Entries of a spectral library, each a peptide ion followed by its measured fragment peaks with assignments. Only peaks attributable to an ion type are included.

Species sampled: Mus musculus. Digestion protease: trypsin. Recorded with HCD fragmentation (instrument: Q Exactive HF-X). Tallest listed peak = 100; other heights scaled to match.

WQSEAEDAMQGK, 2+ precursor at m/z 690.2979
101.071[7] = Q immonium
129.102[18] = y1-H2O
130.087[3] = y1-NH3
147.113[12] = y1
159.092[100] = W immonium
186.087[3] = int. QG
186.124[3] = y2-H2O
204.134[20] = y2
287.150[6] = a2
298.118[46] = b2-NH3
314.183[9] = y3-H2O
332.193[20] = y3
385.149[3] = b3-NH3
402.177[5] = b3
463.233[12] = y4
513.213[3] = b4-H2O
514.187[5] = b4-NH3
534.270[19] = y5
588.253[13] = y11-H2O^2
649.295[15] = y6
778.332[13] = y7
849.379[20] = y8
978.427[12] = y9
1047.443[4] = y10-H2O
1048.428[3] = y10-NH3
1065.449[76] = y10
1193.516[5] = y11
Conf.: 99%